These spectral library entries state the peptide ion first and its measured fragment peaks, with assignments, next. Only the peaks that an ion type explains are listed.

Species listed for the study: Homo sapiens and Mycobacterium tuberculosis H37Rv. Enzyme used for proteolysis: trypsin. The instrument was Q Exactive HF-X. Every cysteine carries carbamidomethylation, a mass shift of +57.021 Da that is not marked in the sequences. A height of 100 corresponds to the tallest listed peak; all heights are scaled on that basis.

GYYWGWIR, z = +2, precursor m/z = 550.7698
• 136.076|100 imm. Y
• 531.304|46 y4
• 717.383|43 y5
• 193.097|37 a2
• 880.447|30 y6
• 175.119|18 y1
• 159.092|16 imm. W
• 221.092|9 b2
• 322.155|8 internal YW-CO
• 244.108|6 internal WG
• 271.176|5 y2-NH3
• 288.203|4 y2
• 700.356|4 y5-NH3
• 350.150|3 internal YW
• 474.282|3 y3
• 430.188|3 internal WGW
• 384.155|2 b3
• 158.092|2 y1-NH3
• 457.255|2 y3-NH3
• 863.422|2 y6-NH3
• 514.278|2 y4-NH3
Confidence in the match: firm

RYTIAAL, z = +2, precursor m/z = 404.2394
• 605.340|100 b5
• 132.102|89 y1
• 648.383|75 a6
• 577.345|54 a5
• 676.378|49 b6
• 534.303|46 b4
• 203.139|27 y2
• 506.309|20 a4
• 421.219|15 b3
• 136.076|8 imm. Y
• 115.087|7 internal AA-CO
• 143.082|6 internal AA
• 588.313|5 b5-NH3
• 516.293|3 b4-H2O
• 517.276|2 b4-NH3
• 320.172|2 b2
• 112.087|2 imm. R-NH3
• 303.143|2 b2-NH3
• 215.140|2 internal TI
• 185.129|2 y2-H2O
• 659.347|2 b6-NH3
• 393.224|2 a3
Confidence in the match: firm

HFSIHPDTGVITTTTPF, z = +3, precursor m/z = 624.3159
• 263.138|100 y2
• 546.265|27 b10^2+
• 644.325|16 b12-H2O^2+
• 602.808|14 b11^2+
• 110.071|12 imm. H
• 622.306|10 b5
• 594.313|10 a5
• 1091.525|8 b10
• 485.250|8 b4
• 285.133|7 b2
• 120.081|6 imm. F
• 653.330|6 b12^2+
• 496.730|5 b9^2+
Confidence in the match: firm